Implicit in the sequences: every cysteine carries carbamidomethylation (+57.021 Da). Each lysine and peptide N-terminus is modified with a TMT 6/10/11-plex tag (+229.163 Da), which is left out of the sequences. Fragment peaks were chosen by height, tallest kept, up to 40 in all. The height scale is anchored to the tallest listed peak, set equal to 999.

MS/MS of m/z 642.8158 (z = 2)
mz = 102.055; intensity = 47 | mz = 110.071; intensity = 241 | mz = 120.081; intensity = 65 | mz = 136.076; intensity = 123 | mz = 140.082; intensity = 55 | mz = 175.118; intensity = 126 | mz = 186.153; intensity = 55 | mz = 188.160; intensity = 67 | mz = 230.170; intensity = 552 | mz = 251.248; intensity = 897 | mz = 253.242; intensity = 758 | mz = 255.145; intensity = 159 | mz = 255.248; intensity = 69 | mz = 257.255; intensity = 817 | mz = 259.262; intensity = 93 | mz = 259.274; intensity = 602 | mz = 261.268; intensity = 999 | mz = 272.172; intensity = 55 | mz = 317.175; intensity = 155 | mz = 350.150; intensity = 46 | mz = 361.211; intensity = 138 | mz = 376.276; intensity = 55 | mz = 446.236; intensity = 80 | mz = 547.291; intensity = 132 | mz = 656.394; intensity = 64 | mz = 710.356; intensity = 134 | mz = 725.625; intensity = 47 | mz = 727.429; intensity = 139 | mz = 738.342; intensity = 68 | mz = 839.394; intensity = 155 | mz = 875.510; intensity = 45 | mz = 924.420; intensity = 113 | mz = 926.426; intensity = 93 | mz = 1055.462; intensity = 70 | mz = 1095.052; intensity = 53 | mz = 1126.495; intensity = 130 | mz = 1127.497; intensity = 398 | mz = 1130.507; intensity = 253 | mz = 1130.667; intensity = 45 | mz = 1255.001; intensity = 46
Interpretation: MWYESSPR
How sure: very high
PTMs: only the fixed ones; Formula: C55[13C]4H86N13[15N]O16S; Error: -0.1 ppm; Bond coverage: 7 of 7; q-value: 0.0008; Protein: Dynein heavy chain, axonemal (MGAL_10B002493, A0A8B6FN07); Residues: 3376-3383; Observed mass: 1283.617 Da; Order taken from the database: none
Matched peaks:
- 102.055: E immonium
- 136.076: Y immonium
- 175.118: y1
- 230.170: whole tag
- 255.145: y2-NH3
- 272.172: y2
- 361.211: b1
- 446.236: y4
- 547.291: b2
- 710.356: b3
- 738.342: y6
- 839.394: b4
- 924.420: y7
- 926.426: b5

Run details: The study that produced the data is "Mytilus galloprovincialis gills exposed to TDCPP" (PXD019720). Material from Mytilus galloprovincialis was analysed. The sample: run type: fraction series; material: gills; mixed conditions: control, solvent control (acetone) and TDCPP 10 µg/L at 7 and 28 days; extract: high pH reversed-phase peptide fraction; fraction: fraction 5. The peptides come from proteins digested with trypsin. What were the spectra measured on? LTQ Orbitrap Elite.